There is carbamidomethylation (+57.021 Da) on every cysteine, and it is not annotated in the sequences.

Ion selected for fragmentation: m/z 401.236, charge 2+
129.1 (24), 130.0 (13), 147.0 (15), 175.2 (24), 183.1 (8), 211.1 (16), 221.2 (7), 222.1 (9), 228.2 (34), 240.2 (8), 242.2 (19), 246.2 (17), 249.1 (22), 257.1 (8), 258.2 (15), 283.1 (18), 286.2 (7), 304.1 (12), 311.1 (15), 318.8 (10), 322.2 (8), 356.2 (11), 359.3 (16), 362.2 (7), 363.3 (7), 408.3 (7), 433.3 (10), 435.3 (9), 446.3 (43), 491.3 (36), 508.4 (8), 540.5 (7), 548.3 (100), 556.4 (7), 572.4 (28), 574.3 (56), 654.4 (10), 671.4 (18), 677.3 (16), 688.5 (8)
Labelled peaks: y(1) +R = 175.2; y(2) +A = 246.2; y(3) +L = 359.3; y(4) +S = 446.3; y(5) +Q = 574.3; y(6) +N = 688.5; b(2) +LN = 228.2; b(3) +Q = 356.2; b(2)-NH3 = 211.1
Top candidate: LNQSLAR
Reliability: 0.99
Calculated monoisotopic mass: 800.4505 Da; Explained intensity: 32%; Bonds covered: 6 of 6; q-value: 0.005; Neutral mass: 800.457 Da

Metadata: In terms of species, the sample is from Leishmania donovani. Sample details: strain: HU3; material: promastigote cells; time: mid-logarithmic growth phase; medium: RPMI with 10% fetal bovine serum and hemin. Proteolysis was carried out with trypsin. Run on LTQ Orbitrap Velos. The fragment scans are low resolution (about ±0.5 m/z).